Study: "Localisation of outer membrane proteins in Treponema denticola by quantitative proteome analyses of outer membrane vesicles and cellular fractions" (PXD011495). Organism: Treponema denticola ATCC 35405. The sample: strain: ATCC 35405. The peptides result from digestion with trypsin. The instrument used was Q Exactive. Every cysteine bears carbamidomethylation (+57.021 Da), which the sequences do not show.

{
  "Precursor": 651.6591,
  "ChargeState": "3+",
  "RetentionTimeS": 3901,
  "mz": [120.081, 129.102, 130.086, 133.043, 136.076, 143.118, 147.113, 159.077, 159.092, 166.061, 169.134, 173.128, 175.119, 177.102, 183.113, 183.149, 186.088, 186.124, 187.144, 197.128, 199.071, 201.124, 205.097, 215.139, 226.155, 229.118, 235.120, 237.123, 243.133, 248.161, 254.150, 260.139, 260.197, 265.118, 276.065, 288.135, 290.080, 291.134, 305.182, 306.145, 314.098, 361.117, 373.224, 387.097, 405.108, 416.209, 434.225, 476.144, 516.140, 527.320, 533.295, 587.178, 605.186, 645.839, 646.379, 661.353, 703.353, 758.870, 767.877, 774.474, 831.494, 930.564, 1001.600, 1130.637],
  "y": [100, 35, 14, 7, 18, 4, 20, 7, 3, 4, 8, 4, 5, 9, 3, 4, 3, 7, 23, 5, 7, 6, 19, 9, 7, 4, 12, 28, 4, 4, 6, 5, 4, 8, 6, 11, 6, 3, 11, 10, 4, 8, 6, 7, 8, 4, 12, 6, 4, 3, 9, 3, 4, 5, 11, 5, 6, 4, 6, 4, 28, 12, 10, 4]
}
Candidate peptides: {"FGTIEDCEAVGKLVEGTK": 0.99}
Modified residues: only the fixed ones | Elemental formula: C84H137N21O30S | Error: -0.3 ppm | Bonds covered: 16 of 17 | Precursor neutral mass: 1951.955 Da
Fragment ions:
m/z 147.113: y1+ +K
m/z 248.161: y2+ +T
m/z 305.182: y3+ +G
m/z 434.225: y4+ +E
m/z 533.295: y5+ +V
m/z 646.379: y6+ +L
m/z 774.474: y7+ +K
m/z 831.494: y8+ +G
m/z 930.564: y9+ +V
m/z 1001.600: y10+ +A
m/z 1130.637: y11+ +E
m/z 645.839: y12++ +C
m/z 703.353: y13++ +D
m/z 767.877: y14++ +E
m/z 205.097: b2+ +FG
m/z 306.145: b3+ +T
m/z 129.102: y1-H2O+
m/z 130.086: y1-NH3+
m/z 758.870: y14-H2O++
m/z 288.135: b3-H2O+
m/z 177.102: a2+
m/z 159.077: internal-GT
m/z 186.124: internal-GK
m/z 187.144: internal-TI-CO
m/z 197.128: internal-TI-H2O
m/z 201.124: internal-VE-CO
m/z 215.139: internal-TI
m/z 229.118: internal-VE
m/z 243.133: internal-IE
m/z 276.065: internal-DC
m/z 290.080: internal-CE
m/z 361.117: internal-CEA
m/z 387.097: internal-EDC-H2O
m/z 405.108: internal-EDC
m/z 476.144: internal-DCEA
m/z 120.081: imm(F)
m/z 133.043: imm(C(cam))